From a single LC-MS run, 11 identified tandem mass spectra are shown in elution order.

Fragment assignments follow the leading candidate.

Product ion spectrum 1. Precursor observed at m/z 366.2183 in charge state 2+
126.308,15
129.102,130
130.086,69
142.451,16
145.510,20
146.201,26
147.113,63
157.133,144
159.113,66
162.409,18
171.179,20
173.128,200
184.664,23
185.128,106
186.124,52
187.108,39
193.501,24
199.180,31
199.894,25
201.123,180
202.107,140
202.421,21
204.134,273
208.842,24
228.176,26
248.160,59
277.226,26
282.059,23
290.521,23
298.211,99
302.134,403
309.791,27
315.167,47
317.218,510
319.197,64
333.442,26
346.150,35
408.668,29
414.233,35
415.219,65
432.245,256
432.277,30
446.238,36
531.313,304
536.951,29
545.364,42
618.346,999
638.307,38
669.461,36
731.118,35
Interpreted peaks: 147.113: y1 +K, 204.134: y2 +G, 317.218: y3 +L, 432.245: y4 +D, 531.313: y5 +V, 618.346: y6 +S, 201.123: b2 +IS, 415.219: b4 +VD, 129.102: y1-H2O, 130.086: y1-NH3, 186.124: y2-H2O, 187.108: y2-NH3, 414.233: y4-H2O, 173.128: a2, 302.134: internal SVD
Likeliest peptide: ISVDLGK (99%)
Cleavages seen: 6 of 6
Residues the ladder does not order: none

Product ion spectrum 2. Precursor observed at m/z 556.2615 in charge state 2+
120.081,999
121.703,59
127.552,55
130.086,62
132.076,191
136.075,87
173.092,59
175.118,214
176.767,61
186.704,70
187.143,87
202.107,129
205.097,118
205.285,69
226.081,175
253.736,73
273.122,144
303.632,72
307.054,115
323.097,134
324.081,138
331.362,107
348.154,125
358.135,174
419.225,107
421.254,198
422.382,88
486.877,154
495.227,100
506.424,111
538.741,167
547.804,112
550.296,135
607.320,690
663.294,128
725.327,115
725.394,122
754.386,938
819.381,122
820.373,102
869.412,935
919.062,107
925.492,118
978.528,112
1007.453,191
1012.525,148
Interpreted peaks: 175.118: y1 +R, 421.254: y3 +FV, 550.296: y4 +E, 607.320: y5 +G, 754.386: y6 +F, 869.412: y7 +D, 358.135: b3 +NQD, 226.081: b2-NH3, 205.097: internal FG, 120.081: imm. F
Likeliest peptide: NQDFGEFVR (99%)
Cleavages seen: 6 of 8
Residues the ladder does not order: N1-Q2, F7-V8

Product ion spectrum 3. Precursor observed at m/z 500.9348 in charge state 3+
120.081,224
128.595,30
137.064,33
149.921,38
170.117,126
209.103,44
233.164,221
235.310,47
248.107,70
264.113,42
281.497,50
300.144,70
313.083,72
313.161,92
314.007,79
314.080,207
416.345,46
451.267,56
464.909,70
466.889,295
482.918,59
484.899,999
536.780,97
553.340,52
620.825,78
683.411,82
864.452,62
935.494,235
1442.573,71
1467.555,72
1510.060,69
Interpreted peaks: 451.267: y3 +LYR, 864.452: y7, 536.780: y9^2 +HA, 620.825: y11^2 +PA, 935.494: b9, 233.164: a2, 120.081: imm. F
Likeliest peptide: FIPAHANLADLYR (90%)
Cleavages seen: 5 of 12
Residues the ladder does not order: F1-I2, P3-A4, H5-A6, N7-A9, L11-R13

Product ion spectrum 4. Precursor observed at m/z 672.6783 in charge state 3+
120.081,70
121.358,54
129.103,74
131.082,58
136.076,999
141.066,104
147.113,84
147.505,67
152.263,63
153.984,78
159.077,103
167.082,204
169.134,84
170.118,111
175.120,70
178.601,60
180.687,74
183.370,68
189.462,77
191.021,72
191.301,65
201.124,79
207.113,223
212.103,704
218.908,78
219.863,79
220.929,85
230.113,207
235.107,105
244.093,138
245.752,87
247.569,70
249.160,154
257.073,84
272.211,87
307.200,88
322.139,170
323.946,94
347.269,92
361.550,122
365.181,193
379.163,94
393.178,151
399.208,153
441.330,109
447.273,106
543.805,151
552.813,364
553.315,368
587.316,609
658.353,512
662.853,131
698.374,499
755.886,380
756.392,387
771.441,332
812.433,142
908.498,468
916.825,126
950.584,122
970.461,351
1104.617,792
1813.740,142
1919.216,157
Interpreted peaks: 147.113: y1 +K, 587.316: y7, 658.353: y8 +A, 771.441: y9 +L, 908.498: y10 +H, 1104.617: y12 +PV, 552.813: y12^2, 662.853: y14^2 +GY, 698.374: y15^2 +A, 755.886: y16^2 +D, 812.433: y17^2 +L, 159.077: b2 +AS, 230.113: b3 +A, 393.178: b4 +Y, 129.103: y1-H2O, 543.805: y12-H2O^2, 141.066: b2-H2O, 212.103: b3-H2O, 131.082: a2, 365.181: a4, 207.113: internal AY-CO, 235.107: internal AY, 244.093: internal DAG, 322.139: internal SAY, 447.273: internal PVHL, 136.076: imm. Y, 553.315: y12^2 isotope, 756.392: y16^2 isotope
Likeliest peptide: ASAYLDAGYPVHLAGPAGTGK (99%)
Cleavages seen: 12 of 20
Residues the ladder does not order: A1-S2, G8-Y9, P10-V11, G15-G20

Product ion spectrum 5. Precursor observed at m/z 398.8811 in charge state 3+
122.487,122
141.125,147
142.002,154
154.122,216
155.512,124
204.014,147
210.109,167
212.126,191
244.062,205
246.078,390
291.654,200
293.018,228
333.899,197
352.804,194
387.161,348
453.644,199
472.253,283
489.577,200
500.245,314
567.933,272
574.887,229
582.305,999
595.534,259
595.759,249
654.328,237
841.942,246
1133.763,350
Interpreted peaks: 582.305: y4, 291.654: y4^2, 387.161: b3 +DRD, 500.245: b4 +L, 472.253: a4
Likeliest peptide: DRDLLPFYR (90%)
Cleavages seen: 3 of 8
Residues the ladder does not order: D1-D3, P6-R9

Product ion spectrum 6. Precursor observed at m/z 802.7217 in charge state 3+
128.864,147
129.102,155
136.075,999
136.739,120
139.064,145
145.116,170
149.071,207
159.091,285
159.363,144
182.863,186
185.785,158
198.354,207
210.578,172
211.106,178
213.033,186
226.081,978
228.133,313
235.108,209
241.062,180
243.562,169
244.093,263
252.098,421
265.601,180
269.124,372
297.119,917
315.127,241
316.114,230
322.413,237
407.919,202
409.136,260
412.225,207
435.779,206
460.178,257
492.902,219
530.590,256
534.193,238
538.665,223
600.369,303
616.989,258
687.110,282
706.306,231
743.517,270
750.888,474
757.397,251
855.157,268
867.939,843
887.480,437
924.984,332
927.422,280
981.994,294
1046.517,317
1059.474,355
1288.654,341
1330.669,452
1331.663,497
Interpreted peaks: 600.369: y5, 887.480: y8 +EGT, 1330.669: y11 +EWQ, 750.888: y13^2 +GI, 867.939: y15^2 +YA, 981.994: y17^2 +DI, 1046.517: y18^2 +E, 244.093: b2 +EN, 315.127: b3 +A, 129.102: y1-H2O, 226.081: b2-H2O, 297.119: b3-H2O, 1059.474: b10-NH3, 235.108: internal YA, 316.114: internal AED, 136.075: imm. Y, 159.091: imm. W, 1331.663: y11 isotope
Likeliest peptide: ENAEDIYAGIEWQEGTPEVKK (90%)
Cleavages seen: 8 of 20
Residues the ladder does not order: E1-N2, D5-I6, Y7-A8, G9-I10, E11-Q13, E14-T16, P17-K21

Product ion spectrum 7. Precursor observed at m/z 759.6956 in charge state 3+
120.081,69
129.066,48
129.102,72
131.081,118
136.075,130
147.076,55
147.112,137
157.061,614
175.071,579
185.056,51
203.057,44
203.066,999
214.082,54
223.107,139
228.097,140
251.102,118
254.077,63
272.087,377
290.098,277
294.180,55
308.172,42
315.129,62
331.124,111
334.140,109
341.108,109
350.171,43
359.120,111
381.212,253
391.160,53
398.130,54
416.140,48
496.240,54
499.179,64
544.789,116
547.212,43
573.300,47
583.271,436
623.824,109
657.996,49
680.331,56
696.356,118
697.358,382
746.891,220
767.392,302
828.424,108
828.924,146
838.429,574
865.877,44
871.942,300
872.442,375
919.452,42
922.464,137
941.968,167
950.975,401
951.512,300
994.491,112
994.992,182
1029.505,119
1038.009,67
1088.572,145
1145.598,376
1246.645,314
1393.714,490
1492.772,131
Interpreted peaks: 147.112: y1 +K, 294.180: y2 +F, 381.212: y3 +S, 496.240: y4 +D, 583.271: y5 +S, 696.356: y6 +I, 767.392: y7 +A, 838.429: y8 +A, 951.512: y9 +L, 1088.572: y10 +H, 544.789: y10^2, 1145.598: y11 +G, 573.300: y11^2, 1246.645: y12 +T, 623.824: y12^2, 1393.714: y13 +F, 697.358: y13^2, 1492.772: y14 +V, 746.891: y14^2, 828.424: y15^2 +Y, 871.942: y16^2 +S, 922.464: y17^2 +T, 950.975: y18^2 +G, 994.491: y19^2 +S, 1038.009: y20^2 +S, 203.066: b2 +SD, 290.098: b3 +S, 129.102: y1-H2O, 941.968: y18-H2O^2, 185.056: b2-H2O, 272.087: b3-H2O, 359.120: b4-H2O, 416.140: b5-H2O, 175.071: a2, 223.107: internal SY-CO, 251.102: internal SY, 308.172: internal GHL, 350.171: internal SYV, 120.081: imm. F, 136.075: imm. Y, 828.924: y15^2 isotope, 872.442: y16^2 isotope, 994.992: y19^2 isotope
Likeliest peptide: SDSSGTSYVFTGHLAAISDSFK (99%)
Cleavages seen: 20 of 21
Residues the ladder does not order: S1-D2

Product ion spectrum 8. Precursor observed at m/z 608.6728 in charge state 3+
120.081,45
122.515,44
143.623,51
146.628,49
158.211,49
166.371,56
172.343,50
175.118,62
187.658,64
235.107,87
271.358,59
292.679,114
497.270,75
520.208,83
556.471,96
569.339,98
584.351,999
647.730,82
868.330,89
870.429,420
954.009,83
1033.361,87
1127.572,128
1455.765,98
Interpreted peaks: 175.118: y1 +R, 584.351: y6, 292.679: y6^2, 569.339: b5, 870.429: b8 +ADD, 1127.572: b11 +LSG
Likeliest peptide: RLDLAADDLSGLPLAGAR (90%)
Cleavages seen: 5 of 17
Residues the ladder does not order: R1-A5, A6-D8, L9-G11, P13-A17

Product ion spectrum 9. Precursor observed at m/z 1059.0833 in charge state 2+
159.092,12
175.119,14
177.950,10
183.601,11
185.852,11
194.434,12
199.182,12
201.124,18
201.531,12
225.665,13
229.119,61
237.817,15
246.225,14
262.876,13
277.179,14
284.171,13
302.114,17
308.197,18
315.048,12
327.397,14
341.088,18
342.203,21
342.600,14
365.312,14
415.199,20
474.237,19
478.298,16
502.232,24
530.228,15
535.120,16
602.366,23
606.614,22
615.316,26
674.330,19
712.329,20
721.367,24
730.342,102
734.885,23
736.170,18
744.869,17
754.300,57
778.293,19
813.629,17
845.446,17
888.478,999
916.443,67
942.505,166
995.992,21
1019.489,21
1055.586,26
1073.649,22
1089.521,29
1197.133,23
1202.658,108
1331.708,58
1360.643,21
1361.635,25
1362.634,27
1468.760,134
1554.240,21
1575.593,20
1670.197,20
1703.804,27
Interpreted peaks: 175.119: y1 +R, 602.366: y5, 845.446: y7 +NE, 942.505: y8 +P, 1055.586: y9 +L, 1202.658: y10 +F, 1331.708: y11 +E, 1468.760: y12 +H, 734.885: y12^2, 888.478: y15^2 +PPI, 342.203: b3 +LLD, 199.182: a2, 201.124: internal LD-CO, 229.119: internal LD, 308.197: internal PPI, 721.367: internal PPIHEF
Likeliest peptide: LLDPPIHEFLPNENTLVR (90%)
Cleavages seen: 9 of 17
Residues the ladder does not order: L1-D3, P4-I6, N12-E13, N14-V17

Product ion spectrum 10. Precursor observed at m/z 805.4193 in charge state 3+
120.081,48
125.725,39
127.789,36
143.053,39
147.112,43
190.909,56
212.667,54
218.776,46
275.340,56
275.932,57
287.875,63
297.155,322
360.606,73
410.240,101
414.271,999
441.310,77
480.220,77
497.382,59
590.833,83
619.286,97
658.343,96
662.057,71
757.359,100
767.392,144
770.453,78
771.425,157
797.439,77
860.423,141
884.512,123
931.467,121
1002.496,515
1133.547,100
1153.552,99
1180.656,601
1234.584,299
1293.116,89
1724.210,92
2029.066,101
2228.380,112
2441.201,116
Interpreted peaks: 147.112: y1 +K, 414.271: y4 +PGL, 658.343: y6 +ED, 771.425: y7 +I, 884.512: y8 +I, 1180.656: y11 +PAQ, 590.833: y11^2, 619.286: b5, 860.423: b7 +QL, 931.467: b8 +A, 1002.496: b9 +A, 1133.547: b10 +M, 1234.584: b11 +T, 757.359: b14-NH3^2, 297.155: internal PAQ, 410.240: internal PAQI, 120.081: imm. F
Likeliest peptide: ARFEDQLAAMTPAQIIEDPGLK (99%)
Cleavages seen: 11 of 21
Residues the ladder does not order: A1-D5, Q6-L7, P12-Q14, E17-D18, P19-L21

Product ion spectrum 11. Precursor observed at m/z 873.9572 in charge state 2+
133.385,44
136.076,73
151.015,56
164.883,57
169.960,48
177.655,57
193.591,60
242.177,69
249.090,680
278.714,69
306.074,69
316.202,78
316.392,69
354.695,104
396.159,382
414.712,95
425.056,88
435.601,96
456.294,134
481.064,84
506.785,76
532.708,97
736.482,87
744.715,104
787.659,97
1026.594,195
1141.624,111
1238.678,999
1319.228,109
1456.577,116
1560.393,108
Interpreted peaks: 456.294: y4, 1026.594: y9, 1141.624: y10 +D, 1238.678: y11 +P, 249.090: b2 +M[Oxidation]T, 396.159: b3 +F
Likeliest peptide: M[Oxidation]TFLPDSQLEIPLAR (90%)
Cleavages seen: 6 of 14
Residues the ladder does not order: M1-T2, S7-I11, P12-R15

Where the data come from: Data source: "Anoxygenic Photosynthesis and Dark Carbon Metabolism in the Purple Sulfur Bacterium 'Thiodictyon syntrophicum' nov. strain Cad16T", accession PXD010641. The sample under study is from Candidatus Thiodictyon syntrophicum str. Cad16. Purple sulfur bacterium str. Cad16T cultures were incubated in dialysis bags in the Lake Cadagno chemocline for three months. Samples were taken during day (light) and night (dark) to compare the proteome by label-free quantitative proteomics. Sample conditions: strain: Cad16T; genome: GCA_002813775.1; material: cells from in situ dialysis bag culture; medium: autotrophic Pfennig's medium II; setting: Lake Cadagno chemocline, in situ. The protease used was trypsin. Acquired on Q Exactive with HCD.